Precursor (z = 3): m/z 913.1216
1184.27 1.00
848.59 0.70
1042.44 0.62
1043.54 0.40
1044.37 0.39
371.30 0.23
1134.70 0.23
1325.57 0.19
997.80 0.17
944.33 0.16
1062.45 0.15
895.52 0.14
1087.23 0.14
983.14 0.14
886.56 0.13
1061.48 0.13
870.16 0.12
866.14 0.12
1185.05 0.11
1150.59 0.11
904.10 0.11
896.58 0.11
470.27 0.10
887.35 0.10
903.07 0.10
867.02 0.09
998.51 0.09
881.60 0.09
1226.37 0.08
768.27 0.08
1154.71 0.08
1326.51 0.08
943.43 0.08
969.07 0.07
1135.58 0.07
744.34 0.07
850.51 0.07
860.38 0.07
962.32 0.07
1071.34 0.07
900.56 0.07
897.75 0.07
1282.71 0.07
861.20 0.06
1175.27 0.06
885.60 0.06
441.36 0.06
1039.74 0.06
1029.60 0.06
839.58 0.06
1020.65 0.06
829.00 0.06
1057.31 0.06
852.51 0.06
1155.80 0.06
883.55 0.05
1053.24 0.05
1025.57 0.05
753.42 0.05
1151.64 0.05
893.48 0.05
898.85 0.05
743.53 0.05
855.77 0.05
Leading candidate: LLSDEEQAGVPLETEQGQDEVVPVR
Estimated confidence: strong
PTMs: none
Calculated monoisotopic mass: 2736.3454 Da
Intensity explained: 44%
Precursor neutral mass: 2736.343 Da
Residues whose order the peaks leave open: L1-A8, P11-L12, E13-Q16, G17-D19, E20-V21, P23-R25
Assignments: 1184.27 [b22(2+)], 848.59 [y15(2+)], 1042.44 [b10], 1043.54 [b10+i], 371.30 [y3], 1134.70 [b21(2+)], 886.56 [b8], 470.27 [y4], 998.51 [y9], 943.43 [b9], 1020.65 [b19(2+)], 1025.57 [b10-NH3], 743.53 [y13(2+)]

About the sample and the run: The sample material stems from Magallana gigas. Conditions of this sample: material: gill mitochondria; extract: phosphoprotein-enriched mitochondrial proteins. The sample was digested using trypsin. MS2 resolution: low (0.5 m/z tolerance).